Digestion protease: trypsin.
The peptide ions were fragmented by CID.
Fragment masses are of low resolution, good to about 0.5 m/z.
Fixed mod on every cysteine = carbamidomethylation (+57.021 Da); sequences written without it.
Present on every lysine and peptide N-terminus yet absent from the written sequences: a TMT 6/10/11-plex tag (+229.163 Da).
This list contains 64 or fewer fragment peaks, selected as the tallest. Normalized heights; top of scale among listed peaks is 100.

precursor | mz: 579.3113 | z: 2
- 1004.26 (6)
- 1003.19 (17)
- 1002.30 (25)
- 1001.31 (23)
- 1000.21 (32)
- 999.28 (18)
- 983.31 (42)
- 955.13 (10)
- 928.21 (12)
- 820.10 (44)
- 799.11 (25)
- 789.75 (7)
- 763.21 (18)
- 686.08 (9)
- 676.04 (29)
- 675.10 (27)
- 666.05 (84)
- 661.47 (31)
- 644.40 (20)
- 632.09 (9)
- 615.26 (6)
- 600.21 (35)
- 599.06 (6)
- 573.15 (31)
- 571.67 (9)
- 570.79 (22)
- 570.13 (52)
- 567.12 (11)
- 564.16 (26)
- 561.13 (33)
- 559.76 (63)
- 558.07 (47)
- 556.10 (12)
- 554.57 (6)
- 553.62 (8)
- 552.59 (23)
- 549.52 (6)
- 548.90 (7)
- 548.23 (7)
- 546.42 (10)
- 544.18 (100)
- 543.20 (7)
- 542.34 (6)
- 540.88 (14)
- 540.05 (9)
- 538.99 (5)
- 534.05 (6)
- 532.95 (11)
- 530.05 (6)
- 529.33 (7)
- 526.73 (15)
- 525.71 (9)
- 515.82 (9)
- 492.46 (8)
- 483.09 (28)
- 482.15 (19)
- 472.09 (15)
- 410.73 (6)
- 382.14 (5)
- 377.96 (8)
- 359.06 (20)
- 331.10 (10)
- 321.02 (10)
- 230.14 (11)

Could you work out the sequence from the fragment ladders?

For the precursor at m/z 579.3113 in charge state 2+, the neutral mass is 1156.608 Da.

The y ladder begins at 19.018 (water plus a proton) and is read from the C-terminus:
y ion 558.07: +539.05 = residues left unassigned
y ion 686.08: +128.01 = Q
y ion 799.11: +113.03 = L/I
What is left from the last y ion to MH+: 358.51 = E with the terminal +229.16

The b ladder begins at 1.007 (a proton) and is read from the N-terminus:
b1 359.06: +358.05 = E with the terminal +229.16
b2 472.09: +113.03 = L/I
b3 600.21: +128.12 = Q
b4 763.21: +163.00 = Y
b6 983.31: +220.10 = a gap, perhaps G + Y
Whole peptide (MH+, less water) minus the last b ion: 156.29 = R

Result: ELQY[220.10]R, incomplete where a mass is shown. L = Leu or Ile.

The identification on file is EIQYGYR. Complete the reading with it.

220.10 Da is GY, whose residues add up to 220.085.
Total: 1156.608 Da calculated, 1156.608 Da from the precursor.

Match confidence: confident, 99%
Assigned peaks:
precursor-H2O++	570.13
y4	558.07
b6	983.31
b3	600.21
y6	799.11
b1	359.06
b4	763.21
b2	472.09
a1	331.10
y2-NH3	321.02
y5	686.08
y3-NH3	377.96